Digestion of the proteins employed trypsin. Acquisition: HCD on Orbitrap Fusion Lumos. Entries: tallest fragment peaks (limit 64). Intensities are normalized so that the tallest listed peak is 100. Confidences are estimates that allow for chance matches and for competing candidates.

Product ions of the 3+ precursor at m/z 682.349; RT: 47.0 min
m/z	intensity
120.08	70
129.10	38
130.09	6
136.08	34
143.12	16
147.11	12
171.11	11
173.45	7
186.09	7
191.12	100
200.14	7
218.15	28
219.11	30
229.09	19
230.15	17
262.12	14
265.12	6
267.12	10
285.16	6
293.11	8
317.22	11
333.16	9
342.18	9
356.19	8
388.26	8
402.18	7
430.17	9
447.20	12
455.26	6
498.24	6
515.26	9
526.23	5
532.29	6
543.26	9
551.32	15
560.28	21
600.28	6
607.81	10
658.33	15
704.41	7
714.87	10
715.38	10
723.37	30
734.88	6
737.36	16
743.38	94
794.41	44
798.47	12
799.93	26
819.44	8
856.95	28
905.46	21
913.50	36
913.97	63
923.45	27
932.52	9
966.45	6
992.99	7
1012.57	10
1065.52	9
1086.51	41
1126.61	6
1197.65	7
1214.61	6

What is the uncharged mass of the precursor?
With 1.00728 as the proton mass, (m/z − 1.00728) × 3 = 2044.025 Da.

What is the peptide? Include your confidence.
{"AFNNLGLTKYEAGDYAVAK": 0.99}

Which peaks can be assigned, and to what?
191.12 a2 | 743.38 y14^2 | 120.08 Imm-F | 913.97 y17^2 | 794.41 y8 | 1086.51 y10 | 129.10 y1-H2O | 136.08 Imm-Y | 219.11 b2 | 723.37 y7 | 218.15 y2 | 856.95 y16^2 | 923.45 y9 | 799.93 y15^2 | 560.28 b5 | 229.09 internal NN | 230.15 internal TK | 143.12 internal LG-CO | 551.32 y5 | 658.33 y12^2 | 262.12 internal FN | 147.11 y1 | 447.20 b4 | 317.22 y3 | 171.11 internal LG | 607.81 y11^2 | 715.38 y13^2 isotope | 714.87 y13^2 | 333.16 b3 | 342.18 internal NNL | 543.26 b5-NH3 | 430.17 b4-NH3 | 293.11 internal YE | 388.26 y4 | 200.14 y2-H2O | 285.16 internal NLG | 532.29 a5 | 1214.61 y11 | 265.12 internal YE-CO | 130.09 y1-NH3 | 600.28 b6-NH3

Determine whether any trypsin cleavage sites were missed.
It contains 1, located after K9.

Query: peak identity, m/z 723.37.
The peak at m/z 723.37 is y7: the last 7 residues (GDYAVAK), charge 1+.

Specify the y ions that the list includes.
y1, y2, y3, y4, y5, y7, y8, y9, y10, y11, y12, y13, y14, y15, y16 and y17.

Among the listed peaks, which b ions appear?
b2, b3, b4 and b5.